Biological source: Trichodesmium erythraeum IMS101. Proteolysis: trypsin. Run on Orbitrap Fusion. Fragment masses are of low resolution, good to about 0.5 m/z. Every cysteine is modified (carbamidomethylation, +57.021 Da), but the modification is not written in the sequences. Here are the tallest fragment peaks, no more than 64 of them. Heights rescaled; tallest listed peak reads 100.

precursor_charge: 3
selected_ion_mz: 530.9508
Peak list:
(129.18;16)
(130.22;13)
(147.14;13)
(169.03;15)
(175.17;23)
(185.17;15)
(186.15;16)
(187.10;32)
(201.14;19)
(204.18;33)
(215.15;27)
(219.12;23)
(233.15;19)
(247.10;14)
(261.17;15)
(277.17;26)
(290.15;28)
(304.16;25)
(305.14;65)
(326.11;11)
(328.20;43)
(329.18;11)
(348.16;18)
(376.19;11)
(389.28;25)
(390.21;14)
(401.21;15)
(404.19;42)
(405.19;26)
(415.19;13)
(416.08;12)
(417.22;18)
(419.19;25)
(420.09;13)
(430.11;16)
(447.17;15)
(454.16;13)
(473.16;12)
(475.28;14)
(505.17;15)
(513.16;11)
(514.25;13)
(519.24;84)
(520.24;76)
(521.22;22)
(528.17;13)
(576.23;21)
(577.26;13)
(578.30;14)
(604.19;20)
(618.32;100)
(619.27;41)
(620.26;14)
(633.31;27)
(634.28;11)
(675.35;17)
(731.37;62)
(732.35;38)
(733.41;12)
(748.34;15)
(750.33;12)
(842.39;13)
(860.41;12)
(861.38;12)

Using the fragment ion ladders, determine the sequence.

The neutral mass is 1589.831 Da for the 3+ precursor at m/z 530.9508.

Beginning at water plus a proton (19.018), read the y ions from the C-terminus:
y1 147.14: +128.12 = K/Q
y2 204.18: +57.04 = G
y3 305.14: +100.96 = T
y4 404.19: +99.05 = V
y5 519.24: +115.05 = D
y6 618.32: +99.08 = V
y7 731.37: +113.05 = L/I
Interval from the last y ion to the full peptide (MH+): 859.47 = residues left unassigned

b ladder, read from the N-terminal end, beginning with a proton (1.007):
b2 215.15: +214.14 = a gap (could be D + V, or L/I + T, in either order)
b3 328.20: +113.05 = L/I
b4 475.28: +147.08 = F
b5 604.19: +128.91 = E
b6 675.35: +71.16 = A
b8 860.41: +185.06 = a gap (could be A + N, or G + K/Q, in either order)

Sequence with mass gaps: <214.14>LFEA<185.06>LVDVTG(K/Q). Each L may be isoleucine.

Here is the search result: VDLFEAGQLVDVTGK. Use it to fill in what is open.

Gap 214.14 -> VD (214.095)
Gap 185.06 -> GQ (185.080)
Total: 1589.830 Da calculated, 1589.831 Da from the precursor.

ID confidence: confident, 99%
Annotated peaks: y1 = 147.14, a2 = 187.10, y2 = 204.18, b2 = 215.15, y3 = 305.14, b3 = 328.20, y4 = 404.19, b4 = 475.28, y5 = 519.24, a5 = 576.23, b5 = 604.19, y6 = 618.32, y6 M+1 = 619.27, b6 = 675.35, y7 = 731.37, b8-H2O or y8-NH3 = 842.39, b8 = 860.41